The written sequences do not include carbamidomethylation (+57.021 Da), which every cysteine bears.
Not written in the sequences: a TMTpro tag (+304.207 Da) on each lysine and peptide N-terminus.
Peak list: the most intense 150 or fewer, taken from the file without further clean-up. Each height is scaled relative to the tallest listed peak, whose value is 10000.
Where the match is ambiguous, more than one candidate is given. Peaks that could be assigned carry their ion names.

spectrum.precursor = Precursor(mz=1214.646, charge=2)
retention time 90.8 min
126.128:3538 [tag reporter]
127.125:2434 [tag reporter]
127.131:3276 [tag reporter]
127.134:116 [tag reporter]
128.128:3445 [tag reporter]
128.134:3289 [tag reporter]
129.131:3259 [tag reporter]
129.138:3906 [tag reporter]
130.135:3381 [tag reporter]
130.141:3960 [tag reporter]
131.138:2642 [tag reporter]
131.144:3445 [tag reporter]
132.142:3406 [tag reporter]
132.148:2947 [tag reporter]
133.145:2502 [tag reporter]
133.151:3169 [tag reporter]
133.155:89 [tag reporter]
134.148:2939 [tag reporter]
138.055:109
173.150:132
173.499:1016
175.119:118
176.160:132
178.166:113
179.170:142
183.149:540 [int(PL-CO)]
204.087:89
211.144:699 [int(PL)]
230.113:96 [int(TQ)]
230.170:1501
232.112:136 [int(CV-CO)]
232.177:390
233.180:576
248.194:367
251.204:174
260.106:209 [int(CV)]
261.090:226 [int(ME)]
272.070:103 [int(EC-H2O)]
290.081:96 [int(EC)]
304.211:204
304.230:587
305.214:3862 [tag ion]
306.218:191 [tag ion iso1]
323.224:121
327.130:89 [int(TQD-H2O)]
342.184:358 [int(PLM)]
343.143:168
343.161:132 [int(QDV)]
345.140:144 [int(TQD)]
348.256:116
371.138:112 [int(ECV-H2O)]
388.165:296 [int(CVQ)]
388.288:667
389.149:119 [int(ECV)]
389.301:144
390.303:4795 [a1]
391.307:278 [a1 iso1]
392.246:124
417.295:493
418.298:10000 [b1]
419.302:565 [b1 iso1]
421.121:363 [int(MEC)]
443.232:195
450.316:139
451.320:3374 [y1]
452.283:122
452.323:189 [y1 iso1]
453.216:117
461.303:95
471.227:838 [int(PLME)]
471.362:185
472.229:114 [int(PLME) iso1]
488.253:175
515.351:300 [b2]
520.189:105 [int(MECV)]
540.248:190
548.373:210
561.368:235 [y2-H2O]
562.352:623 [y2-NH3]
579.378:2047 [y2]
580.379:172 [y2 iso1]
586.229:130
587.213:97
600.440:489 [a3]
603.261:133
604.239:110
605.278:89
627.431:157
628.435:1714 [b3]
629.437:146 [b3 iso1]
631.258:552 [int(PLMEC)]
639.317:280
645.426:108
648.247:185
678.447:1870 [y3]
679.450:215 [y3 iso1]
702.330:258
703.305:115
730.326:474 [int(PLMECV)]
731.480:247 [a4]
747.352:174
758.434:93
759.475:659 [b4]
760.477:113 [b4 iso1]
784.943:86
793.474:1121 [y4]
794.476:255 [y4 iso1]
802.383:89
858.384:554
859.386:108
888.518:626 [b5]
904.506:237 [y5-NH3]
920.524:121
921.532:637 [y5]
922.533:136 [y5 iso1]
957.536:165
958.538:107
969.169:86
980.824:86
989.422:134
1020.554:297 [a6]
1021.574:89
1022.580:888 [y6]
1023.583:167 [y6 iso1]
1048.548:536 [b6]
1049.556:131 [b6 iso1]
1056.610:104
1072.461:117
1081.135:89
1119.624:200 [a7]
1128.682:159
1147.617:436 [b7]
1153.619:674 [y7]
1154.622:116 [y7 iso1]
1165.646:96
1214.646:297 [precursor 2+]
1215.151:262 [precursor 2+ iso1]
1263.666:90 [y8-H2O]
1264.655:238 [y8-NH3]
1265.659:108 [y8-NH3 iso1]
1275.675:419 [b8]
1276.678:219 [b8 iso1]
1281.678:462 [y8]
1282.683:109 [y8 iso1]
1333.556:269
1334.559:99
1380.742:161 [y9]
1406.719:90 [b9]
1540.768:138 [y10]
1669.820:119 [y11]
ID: LPLMECVQMTQDVQK
Certainty: 0.99
Close rivals: none in contention
Modified residues: only the fixed ones
Formula: C92[13C]14H180N22[15N]4O31S3
Calculated monoisotopic mass: 2427.2821 Da
Share of listed intensity explained: 88%
Order not fixed by the main ion series: none

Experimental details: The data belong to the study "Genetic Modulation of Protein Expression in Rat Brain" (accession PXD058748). This sample is of Rattus norvegicus origin. Recorded for this sample: material: whole brain. Digestion protease: trypsin. For these measurements the instrument was Orbitrap Fusion and fragmentation was done by HCD.